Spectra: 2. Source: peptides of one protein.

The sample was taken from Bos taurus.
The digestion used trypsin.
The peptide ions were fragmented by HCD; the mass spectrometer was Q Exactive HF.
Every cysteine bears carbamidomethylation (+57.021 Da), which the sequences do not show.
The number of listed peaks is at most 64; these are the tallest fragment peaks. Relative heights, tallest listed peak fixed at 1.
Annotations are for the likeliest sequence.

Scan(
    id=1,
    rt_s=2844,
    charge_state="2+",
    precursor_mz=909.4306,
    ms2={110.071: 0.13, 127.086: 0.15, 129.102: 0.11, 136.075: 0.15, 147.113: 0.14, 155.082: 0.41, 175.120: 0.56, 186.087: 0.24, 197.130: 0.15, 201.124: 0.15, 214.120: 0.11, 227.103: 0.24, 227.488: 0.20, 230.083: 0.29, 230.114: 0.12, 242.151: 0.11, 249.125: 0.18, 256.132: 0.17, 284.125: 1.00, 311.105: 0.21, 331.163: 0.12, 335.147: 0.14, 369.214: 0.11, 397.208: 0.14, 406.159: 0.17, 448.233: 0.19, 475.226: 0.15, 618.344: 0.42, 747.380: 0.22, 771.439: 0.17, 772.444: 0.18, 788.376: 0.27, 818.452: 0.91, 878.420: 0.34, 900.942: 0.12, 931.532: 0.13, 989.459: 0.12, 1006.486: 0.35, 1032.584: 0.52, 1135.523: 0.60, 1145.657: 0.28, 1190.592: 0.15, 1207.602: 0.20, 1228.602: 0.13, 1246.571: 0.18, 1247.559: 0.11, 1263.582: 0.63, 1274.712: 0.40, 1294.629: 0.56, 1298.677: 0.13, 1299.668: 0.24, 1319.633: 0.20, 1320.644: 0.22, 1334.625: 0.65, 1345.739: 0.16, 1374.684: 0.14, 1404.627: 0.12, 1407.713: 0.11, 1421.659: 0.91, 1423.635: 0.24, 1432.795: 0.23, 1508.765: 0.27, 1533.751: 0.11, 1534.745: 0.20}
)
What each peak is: {"175.120": "y1 +R", "335.147": "y2 +C", "448.233": "y3 +L", "618.344": "y5 +GL", "747.380": "y6 +E", "878.420": "y7 +M", "1006.486": "y8 +Q", "1135.523": "y9 +E", "1263.582": "y10 +Q", "1334.625": "y11 +A", "1421.659": "y12 +S", "1534.745": "y13 +L", "155.082": "b2 +GP", "284.125": "b3 +E", "397.208": "b4 +L", "989.459": "y8-NH3", "1246.571": "y10-NH3", "1404.627": "y12-NH3", "127.086": "a2", "256.132": "a3", "369.214": "a4", "201.124": "internal LS", "227.103": "internal PE"}
Candidate peptides:
#1 GPELSAQEQMEGLLCR [confident]

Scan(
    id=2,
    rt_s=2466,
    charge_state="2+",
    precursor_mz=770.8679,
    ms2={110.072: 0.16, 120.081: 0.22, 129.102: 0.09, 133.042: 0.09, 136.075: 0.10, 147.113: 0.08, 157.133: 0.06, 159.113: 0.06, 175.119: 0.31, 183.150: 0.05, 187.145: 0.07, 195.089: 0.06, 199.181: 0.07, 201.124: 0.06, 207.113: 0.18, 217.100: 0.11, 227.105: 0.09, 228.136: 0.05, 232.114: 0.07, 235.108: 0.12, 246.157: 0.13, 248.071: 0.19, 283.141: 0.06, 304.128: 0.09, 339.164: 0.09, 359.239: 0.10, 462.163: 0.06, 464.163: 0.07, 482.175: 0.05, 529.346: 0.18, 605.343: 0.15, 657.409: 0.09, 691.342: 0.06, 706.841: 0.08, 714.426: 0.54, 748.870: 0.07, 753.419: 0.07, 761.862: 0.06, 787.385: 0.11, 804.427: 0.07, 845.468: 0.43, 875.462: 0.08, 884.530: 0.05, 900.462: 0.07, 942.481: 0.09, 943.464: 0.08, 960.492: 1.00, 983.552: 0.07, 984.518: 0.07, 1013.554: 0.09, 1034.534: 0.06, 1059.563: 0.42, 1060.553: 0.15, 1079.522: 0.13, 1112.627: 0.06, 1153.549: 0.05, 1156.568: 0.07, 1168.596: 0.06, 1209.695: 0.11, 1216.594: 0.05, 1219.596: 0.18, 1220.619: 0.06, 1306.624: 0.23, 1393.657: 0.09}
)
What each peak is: {"175.119": "y1 +R", "246.157": "y2 +A", "359.239": "y3 +L", "529.346": "y5 +GL", "657.409": "y6 +Q", "714.426": "y7 +G", "845.468": "y8 +M", "960.492": "y9 +D", "1059.563": "y10 +V", "1219.596": "y11 +C", "1306.624": "y12 +S", "1393.657": "y13 +S", "235.108": "b2 +FS", "482.175": "b4 +SC", "942.481": "y9-H2O", "943.464": "y9-NH3", "217.100": "b2-H2O", "304.128": "b3-H2O", "464.163": "b4-H2O", "207.113": "a2", "761.862": "precursor-H2O++", "248.071": "internal SC", "462.163": "internal SCVD", "120.081": "F immonium", "133.042": "C(cam) immonium"}
Candidate peptides:
#1 FSSCVDMGQGLLAR [confident]

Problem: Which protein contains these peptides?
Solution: Spectrin beta chain (SPTBN2, A0AAA9TLS4).